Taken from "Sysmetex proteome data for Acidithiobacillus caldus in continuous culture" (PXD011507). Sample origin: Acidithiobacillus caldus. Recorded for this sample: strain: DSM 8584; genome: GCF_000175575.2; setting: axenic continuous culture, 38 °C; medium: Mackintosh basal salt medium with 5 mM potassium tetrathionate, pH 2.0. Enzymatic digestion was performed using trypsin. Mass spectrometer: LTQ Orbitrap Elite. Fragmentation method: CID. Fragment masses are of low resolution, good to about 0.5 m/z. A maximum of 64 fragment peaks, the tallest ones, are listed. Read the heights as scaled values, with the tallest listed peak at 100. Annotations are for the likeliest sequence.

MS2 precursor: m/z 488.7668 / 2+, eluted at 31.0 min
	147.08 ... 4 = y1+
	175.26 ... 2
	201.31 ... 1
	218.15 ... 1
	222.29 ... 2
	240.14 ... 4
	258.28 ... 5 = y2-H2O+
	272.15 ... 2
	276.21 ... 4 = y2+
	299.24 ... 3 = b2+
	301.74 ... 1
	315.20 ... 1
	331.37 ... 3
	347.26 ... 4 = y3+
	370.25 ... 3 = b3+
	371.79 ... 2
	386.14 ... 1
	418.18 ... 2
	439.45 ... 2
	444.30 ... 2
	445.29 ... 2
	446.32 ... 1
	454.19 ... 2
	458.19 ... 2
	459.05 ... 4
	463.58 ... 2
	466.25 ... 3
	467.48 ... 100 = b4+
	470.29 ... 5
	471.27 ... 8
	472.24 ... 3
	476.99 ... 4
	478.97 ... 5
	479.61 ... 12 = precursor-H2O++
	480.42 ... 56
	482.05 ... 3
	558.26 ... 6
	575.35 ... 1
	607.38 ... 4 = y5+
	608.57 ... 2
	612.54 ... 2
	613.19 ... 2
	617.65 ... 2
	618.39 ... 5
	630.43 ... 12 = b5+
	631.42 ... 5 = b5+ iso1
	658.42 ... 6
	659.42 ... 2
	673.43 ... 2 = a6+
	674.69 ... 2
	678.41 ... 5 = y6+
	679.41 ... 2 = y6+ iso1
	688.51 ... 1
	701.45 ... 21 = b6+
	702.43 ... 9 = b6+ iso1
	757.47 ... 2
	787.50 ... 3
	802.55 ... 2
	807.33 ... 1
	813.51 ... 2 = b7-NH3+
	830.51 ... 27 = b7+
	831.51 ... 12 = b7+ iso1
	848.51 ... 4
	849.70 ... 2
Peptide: [Carbamyl]-VRAPYAEK
Posterior probability: 80%
Precursor neutral mass: 975.519 Da